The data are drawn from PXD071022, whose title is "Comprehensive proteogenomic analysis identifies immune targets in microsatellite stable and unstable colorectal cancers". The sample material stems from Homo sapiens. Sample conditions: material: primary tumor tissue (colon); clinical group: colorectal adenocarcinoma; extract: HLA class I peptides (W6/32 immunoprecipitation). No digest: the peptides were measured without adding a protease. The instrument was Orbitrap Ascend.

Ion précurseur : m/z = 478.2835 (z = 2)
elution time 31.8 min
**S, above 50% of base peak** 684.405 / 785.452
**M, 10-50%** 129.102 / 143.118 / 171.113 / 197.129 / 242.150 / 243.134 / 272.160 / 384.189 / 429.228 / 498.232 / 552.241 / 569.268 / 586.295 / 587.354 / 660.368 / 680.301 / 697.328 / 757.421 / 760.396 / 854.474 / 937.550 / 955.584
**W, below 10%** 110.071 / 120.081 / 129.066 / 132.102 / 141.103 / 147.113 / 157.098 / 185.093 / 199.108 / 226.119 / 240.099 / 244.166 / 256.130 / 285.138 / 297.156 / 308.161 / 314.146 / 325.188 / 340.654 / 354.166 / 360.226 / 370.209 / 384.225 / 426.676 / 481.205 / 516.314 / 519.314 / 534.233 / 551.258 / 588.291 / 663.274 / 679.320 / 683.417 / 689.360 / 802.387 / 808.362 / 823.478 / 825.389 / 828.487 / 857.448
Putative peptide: AVTPAGVVNK [99%]
Modified residues: none | Molecular formula: C42H74N12O13 | Calculated monoisotopic mass: 954.5498 Da | Precursor mass error: +2.7 ppm | Cleavages seen: 6 of 9 | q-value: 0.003 | Source protein: 7-dehydrocholesterol reductase (DHCR7, Q9UBM7) | Protein positions: 133-142 | Protein's organism: Homo sapiens | Neutral mass: 954.552 Da
Assigned peaks:
| m/z | ion |
|---|---|
| 147.113 | y1 +K |
| 360.226 | y3 +VN |
| 516.314 | y5 +GV |
| 587.354 | y6 +A |
| 684.405 | y7 +P |
| 785.452 | y8 +T |
| 171.113 | b2 +AV |
| 272.160 | b3 +T |
| 129.102 | y1-H2O |
| 384.225 | y8-H2O 2+ |
| 143.118 | a2 |
| 244.166 | a3 |
| 226.119 | int PAG |
| 325.188 | int PAGV |
| 370.209 | int GVVN |